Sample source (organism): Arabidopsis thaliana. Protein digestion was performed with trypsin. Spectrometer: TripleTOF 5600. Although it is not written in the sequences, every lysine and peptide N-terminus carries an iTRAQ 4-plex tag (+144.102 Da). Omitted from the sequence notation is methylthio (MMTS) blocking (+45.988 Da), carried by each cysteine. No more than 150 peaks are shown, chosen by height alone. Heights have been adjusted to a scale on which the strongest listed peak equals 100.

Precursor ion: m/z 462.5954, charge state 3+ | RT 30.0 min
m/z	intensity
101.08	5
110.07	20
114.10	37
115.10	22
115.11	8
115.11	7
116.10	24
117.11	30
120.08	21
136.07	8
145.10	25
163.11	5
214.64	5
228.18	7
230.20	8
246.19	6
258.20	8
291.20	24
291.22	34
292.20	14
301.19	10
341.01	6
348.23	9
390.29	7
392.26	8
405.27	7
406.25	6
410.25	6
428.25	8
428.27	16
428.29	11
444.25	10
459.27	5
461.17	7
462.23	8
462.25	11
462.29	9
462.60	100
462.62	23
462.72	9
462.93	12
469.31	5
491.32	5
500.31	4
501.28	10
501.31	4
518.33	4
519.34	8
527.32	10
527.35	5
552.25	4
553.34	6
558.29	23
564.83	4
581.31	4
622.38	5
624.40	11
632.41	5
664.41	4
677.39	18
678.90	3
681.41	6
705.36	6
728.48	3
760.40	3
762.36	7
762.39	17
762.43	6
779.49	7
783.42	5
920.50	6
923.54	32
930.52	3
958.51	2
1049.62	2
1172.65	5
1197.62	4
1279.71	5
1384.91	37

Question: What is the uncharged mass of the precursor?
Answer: The neutral mass is 1384.764 Da, from (m/z − 1.00728) × 3.

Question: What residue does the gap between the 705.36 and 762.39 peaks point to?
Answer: Difference 57.03, in line with glycine (G) (residue mass 57.02).

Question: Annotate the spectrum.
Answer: 291.22 is y1, 428.27 is y2, 214.64 is y2^2, 624.40 is y4, 681.41 is y5, 258.20 is b1, 444.25 is b3, 501.28 is b4, 558.29 is b5, 705.36 is b6, 762.39 is b7, 958.51 is b9, 230.20 is a1, 462.60 is prec^3, 110.07 is Imm-H, 114.10 is reporter ion, 115.11 is reporter ion, 115.11 is reporter ion, 116.10 is reporter ion, 117.11 is reporter ion, 462.93 is prec^3 iso1

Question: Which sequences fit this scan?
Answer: IGEGGFGPVHK, 0.90 / LGEGGFGPVHK, 0.05